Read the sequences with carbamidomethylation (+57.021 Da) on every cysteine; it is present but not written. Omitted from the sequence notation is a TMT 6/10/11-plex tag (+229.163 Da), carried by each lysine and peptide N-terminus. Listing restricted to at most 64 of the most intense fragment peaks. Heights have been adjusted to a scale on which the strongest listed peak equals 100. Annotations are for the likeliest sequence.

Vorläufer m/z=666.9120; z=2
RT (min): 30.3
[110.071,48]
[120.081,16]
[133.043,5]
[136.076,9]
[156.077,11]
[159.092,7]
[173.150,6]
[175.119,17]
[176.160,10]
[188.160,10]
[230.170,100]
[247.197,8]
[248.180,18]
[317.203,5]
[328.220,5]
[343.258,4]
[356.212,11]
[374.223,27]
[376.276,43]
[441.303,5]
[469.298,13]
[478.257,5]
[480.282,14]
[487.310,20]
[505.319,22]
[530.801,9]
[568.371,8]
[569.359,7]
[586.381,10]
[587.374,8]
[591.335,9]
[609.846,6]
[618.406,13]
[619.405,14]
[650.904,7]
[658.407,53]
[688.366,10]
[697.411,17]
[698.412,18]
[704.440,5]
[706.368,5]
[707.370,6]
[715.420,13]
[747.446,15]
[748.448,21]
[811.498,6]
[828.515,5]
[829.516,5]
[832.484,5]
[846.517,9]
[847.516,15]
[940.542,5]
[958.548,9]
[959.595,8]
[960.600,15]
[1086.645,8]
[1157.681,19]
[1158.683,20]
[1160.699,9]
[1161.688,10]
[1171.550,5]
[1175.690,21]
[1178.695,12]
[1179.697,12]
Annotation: [(376.276, "y1 +K"), (505.319, "y2 +E"), (618.406, "y3 +I"), (846.517, "y5 +LD"), (343.258, "b1 +L"), (487.310, "b3 +GS"), (715.420, "b5 +LD"), (828.515, "b6 +I"), (469.298, "b3-H2O"), (697.411, "b5-H2O"), (658.407, "parent-NH3++"), (230.170, "intact tag"), (829.516, "b6 iso1")]
ID: LGSLDIEK
Certainty: 45%
Other possibilities: LSRELEK - 15%

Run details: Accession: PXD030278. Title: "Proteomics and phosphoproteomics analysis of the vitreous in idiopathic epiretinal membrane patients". Sample origin: Homo sapiens. Enzyme used for proteolysis: trypsin. Acquisition details: instrument Orbitrap Exploris 480, fragmentation HCD.